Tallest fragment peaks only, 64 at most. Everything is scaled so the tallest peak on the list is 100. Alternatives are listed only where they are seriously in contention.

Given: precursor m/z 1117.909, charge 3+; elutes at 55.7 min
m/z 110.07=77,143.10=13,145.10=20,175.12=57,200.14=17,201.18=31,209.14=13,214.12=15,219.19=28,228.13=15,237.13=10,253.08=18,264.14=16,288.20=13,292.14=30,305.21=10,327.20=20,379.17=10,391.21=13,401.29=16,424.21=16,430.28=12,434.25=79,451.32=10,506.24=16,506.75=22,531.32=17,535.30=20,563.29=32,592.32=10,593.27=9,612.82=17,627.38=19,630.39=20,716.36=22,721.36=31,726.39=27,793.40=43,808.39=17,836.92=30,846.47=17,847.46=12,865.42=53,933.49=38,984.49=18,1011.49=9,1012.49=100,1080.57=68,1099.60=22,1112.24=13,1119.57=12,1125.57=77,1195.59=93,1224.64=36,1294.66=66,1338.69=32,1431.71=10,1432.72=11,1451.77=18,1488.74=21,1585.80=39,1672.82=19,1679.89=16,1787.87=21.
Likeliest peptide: [iTRAQ8plex]-ETGESGFLVNLIDSPGHVDFSSEVTAALR - 0.99
Modifications: an iTRAQ 8-plex tag on the N-terminus | Bonds covered: 26 of 28 | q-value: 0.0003 | Precursor neutral mass: 3350.705 Da | Order taken from the database: S22-E23
Fragment matches:
m/z 110.07=77 [immonium H],143.10=13 [n/a],145.10=20 [n/a],175.12=57 [y1],200.14=17 [int(NL-CO)],201.18=31 [n/a],209.14=13 [int(HV-CO)],214.12=15 [int(VN)],219.19=28 [n/a],228.13=15 [int(NL)],237.13=10 [int(HV)],253.08=18 [n/a],264.14=16 [n/a],288.20=13 [y2],292.14=30 [int(PGH)],305.21=10 [n/a],327.20=20 [int(LVN)],379.17=10 [int(SPGH)],391.21=13 [int(PGHV)],401.29=16 [n/a],424.21=16 [n/a],430.28=12 [y4],434.25=79 [b1],451.32=10 [n/a],506.24=16 [int(PGHVD)],506.75=22 [n/a],531.32=17 [y5],535.30=20 [b2],563.29=32 [n/a],592.32=10 [b3],593.27=9 [n/a],612.82=17 [n/a],627.38=19 [n/a],630.39=20 [y6],716.36=22 [y13(2+)],721.36=31 [b4],726.39=27 [n/a],793.40=43 [y15(2+)],808.39=17 [b5],836.92=30 [y16(2+)],846.47=17 [y8],847.46=12 [n/a],865.42=53 [b6],933.49=38 [y9],984.49=18 [a7],1011.49=9 [n/a],1012.49=100 [b7],1080.57=68 [y10],1099.60=22 [n/a],1112.24=13 [n/a],1119.57=12 [n/a],1125.57=77 [b8],1195.59=93 [y11],1224.64=36 [b9],1294.66=66 [y12],1338.69=32 [b10],1431.71=10 [y13],1432.72=11 [y13 M+1],1451.77=18 [b11],1488.74=21 [y14],1585.80=39 [y15],1672.82=19 [y16],1679.89=16 [b13],1787.87=21 [y17].

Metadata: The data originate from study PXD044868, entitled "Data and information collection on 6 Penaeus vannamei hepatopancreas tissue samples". The sample is from Penaeus vannamei. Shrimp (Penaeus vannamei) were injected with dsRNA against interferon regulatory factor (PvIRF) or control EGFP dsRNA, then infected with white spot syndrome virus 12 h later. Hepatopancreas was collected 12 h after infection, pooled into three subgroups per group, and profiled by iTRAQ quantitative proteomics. Experimental condition: material: hepatopancreas; treatment: white spot syndrome virus infection; time: 12 h post infection. Protein digestion was performed with trypsin. The experiment used Q Exactive HF as its mass spectrometer.